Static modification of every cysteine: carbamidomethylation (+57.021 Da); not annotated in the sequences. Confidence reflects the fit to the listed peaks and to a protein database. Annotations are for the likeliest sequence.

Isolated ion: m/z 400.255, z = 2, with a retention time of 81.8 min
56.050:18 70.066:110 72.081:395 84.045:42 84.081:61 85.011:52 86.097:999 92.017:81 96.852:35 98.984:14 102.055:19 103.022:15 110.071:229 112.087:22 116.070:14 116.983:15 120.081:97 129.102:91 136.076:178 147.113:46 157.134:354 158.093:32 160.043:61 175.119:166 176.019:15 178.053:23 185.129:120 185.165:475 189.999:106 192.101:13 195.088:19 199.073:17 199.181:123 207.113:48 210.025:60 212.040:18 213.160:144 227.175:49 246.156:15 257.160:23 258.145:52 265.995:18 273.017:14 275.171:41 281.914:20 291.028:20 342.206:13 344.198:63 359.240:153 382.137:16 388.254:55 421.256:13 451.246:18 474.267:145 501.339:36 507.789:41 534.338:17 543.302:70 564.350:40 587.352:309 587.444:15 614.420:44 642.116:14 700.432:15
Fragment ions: 175.119 -> y1 | 246.156 -> y2 | 359.240 -> y3 | 474.267 -> y4 | 587.352 -> y5 | 700.432 -> y6 | 213.160 -> b2 | 158.093 -> y1-NH3 | 342.206 -> y6-NH3 2+ | 185.165 -> a2 | 157.134 -> internal LA-CO | 185.129 -> internal LA | 199.181 -> internal LL-CO | 227.175 -> internal LL | 72.081 -> imm. V | 86.097 -> imm. L/I | 112.087 -> imm. R-NH3
Rank 1: VLLDLAR
Conf.: very strong, 99%
Formula: C36H66N10O10 | Monoisotopic mass: 798.4963 Da | Cleavages seen: 6 of 6 | Protein match: Ferrochelatase (hemH, Q9HVD7) | Observed mass: 798.495 Da | Order taken from the database: none

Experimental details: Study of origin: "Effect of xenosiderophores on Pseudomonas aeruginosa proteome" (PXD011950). The sample was obtained from Pseudomonas aeruginosa PAO1. Experimental condition: strain: PAO1; material: cell lysate; medium: iron-starvation medium. The peptides come from proteins digested with trypsin. Acquisition instrument: Q Exactive.